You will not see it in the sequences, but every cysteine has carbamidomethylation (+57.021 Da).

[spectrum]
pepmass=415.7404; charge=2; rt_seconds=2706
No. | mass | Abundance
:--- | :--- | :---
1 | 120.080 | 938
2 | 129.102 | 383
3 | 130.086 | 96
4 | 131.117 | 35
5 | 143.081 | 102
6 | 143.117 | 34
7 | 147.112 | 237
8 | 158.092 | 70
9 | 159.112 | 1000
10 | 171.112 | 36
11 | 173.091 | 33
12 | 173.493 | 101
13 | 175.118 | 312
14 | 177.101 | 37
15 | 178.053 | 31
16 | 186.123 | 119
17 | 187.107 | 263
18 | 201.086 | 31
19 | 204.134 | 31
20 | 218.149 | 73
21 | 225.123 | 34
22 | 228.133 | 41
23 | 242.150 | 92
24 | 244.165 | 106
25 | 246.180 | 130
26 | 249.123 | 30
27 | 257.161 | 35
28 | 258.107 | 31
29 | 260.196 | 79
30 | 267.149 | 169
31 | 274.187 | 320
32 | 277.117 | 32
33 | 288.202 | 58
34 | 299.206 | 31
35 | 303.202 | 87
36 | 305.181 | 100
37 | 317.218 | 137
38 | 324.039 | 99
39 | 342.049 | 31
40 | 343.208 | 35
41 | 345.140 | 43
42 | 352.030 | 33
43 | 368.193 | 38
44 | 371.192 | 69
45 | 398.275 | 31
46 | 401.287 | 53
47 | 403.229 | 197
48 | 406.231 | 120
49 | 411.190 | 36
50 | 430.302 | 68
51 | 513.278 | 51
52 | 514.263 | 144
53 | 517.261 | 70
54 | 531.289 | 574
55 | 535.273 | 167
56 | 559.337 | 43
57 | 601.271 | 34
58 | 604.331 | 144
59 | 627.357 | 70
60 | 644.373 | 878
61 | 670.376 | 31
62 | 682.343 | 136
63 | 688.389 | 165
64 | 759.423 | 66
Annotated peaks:
* 175.118 = y1
* 274.187 = y2
* 403.229 = y3
* 531.289 = y4
* 644.373 = y5
* 187.107 = b2
* 158.092 = y1-NH3
* 257.161 = y2-NH3
* 513.278 = y4-H2O
* 514.263 = y4-NH3
* 159.112 = a2
* 242.150 = int IQ
* 258.107 = int QE
* 371.192 = int IQE
Candidate peptides: {"SVIQEVR": "85%"}
Formula: C35H63N11O12
Matched intensity: 45%
Cleavages seen: 5 of 6
Observed mass: 829.466 Da
Probably co-isolated: FFETSAK [z=2] - y1 147.112, y2 218.149, y3 305.181, y4 406.231, y5 535.273, y6 682.343

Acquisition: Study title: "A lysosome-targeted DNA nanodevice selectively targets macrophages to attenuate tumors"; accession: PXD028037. The sample was prepared from Mus musculus. Proteins were proteolysed with trypsin. Which instrument and fragmentation? Orbitrap Fusion Lumos and HCD.